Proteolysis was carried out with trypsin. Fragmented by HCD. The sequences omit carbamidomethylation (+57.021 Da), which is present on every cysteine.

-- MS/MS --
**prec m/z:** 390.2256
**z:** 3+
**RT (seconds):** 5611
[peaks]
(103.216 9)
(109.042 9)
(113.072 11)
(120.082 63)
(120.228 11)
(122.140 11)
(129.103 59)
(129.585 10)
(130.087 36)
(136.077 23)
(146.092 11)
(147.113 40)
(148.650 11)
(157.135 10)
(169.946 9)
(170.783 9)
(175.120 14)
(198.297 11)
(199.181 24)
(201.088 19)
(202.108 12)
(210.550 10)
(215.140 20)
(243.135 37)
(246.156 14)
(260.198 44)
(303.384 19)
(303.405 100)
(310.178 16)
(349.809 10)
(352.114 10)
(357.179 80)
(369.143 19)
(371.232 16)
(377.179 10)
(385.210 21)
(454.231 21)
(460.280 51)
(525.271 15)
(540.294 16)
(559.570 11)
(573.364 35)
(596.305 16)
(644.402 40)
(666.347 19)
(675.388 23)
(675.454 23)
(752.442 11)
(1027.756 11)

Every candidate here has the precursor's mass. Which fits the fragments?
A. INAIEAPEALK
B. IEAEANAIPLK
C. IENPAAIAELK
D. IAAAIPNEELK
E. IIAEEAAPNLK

C, peptide IENPAAIAELK. Matched fragment ions of the b and y series: 3 for A, 3 for B, 10 for C, 2 for D and 2 for E.

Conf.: confident
Fragment ions:
y1 +K: 147.113
y2 +L: 260.198
y4 +AE: 460.280
y5 +I: 573.364
y6 +A: 644.402
b2 +IE: 243.135
b3 +N: 357.179
b4 +P: 454.231
b5 +A: 525.271
b6 +A: 596.305
y1-H2O: 129.103
y1-NH3: 130.087
y3-H2O: 371.232
a2: 215.140
internal AIAE: 385.210